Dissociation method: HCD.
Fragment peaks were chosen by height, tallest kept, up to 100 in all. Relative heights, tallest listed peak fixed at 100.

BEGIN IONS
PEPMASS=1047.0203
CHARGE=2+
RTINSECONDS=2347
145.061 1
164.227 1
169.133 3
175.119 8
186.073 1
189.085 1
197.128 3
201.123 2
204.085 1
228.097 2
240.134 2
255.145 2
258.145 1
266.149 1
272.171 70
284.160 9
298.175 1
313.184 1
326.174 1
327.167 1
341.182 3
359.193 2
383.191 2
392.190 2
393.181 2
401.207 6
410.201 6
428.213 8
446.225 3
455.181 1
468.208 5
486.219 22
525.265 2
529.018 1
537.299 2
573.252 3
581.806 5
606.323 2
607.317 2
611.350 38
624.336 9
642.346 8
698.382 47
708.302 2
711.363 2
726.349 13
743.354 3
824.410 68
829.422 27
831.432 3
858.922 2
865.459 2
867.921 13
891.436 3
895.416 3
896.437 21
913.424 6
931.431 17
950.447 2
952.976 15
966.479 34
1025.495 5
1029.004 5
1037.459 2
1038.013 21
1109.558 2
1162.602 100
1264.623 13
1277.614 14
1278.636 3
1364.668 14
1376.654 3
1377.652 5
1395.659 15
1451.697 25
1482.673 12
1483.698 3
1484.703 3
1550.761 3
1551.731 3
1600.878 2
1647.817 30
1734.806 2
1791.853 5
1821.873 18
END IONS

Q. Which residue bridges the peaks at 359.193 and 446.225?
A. A residue mass of 87.032, that of serine (S), matches the observed gap of 87.032.

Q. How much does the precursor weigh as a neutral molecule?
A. 2092.026 Da, which is the difference m/z − 1.00728 multiplied by 2.

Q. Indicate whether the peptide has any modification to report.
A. No, none to report.

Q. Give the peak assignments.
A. 1162.602 [y10], 272.171 [y2], 824.410 [y15^2+], 698.382 [y6], 611.350 [y5], 966.479 [y8], 1647.817 [y15], 829.422 [y7], 1451.697 [y13], 486.219 [PVSSD internal], 896.437 [y17^2+], 1038.013 [p-H2O^2+], 1821.873 [b18], 931.431 [b10], 952.976 [y18^2+], 1395.659 [b14], 1277.614 [y11], 1364.668 [y12], 1264.623 [b13], 726.349 [y13^2+], 867.921 [y16^2+], 1482.673 [b15], 284.160 [b3-H2O], 624.336 [b7-H2O], 428.213 [b5-H2O], 642.346 [b7], 175.119 [y1], 913.424 [b10-H2O], 401.207 [y3], 581.806 [y10^2+], 1377.652 [b14-H2O], 1791.853 [y17], 197.128 [PV internal], 341.182 [b4-H2O], 169.133 [PV-CO internal], 446.225 [b5], 1550.761 [y14], 240.134 [SLG-H2O internal], 255.145 [y2-NH3], 359.193 [b4], 1109.558 [b12-H2O], 711.363 [b8-H2O], 858.922 [y16-H2O^2+], 525.265 [b6-H2O], 201.123 [SL internal], 258.145 [SLG internal], 298.175 [SPL internal], 189.085 [b2], 145.061 [GS internal]

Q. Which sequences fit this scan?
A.
1. TSLGSPVSSDPVHMSPLEPR (confidence 0.99)

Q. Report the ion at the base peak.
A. m/z 1162.602 is assigned as y10, that is, the last 10 residues (PVHMSPLEPR), charge 1+.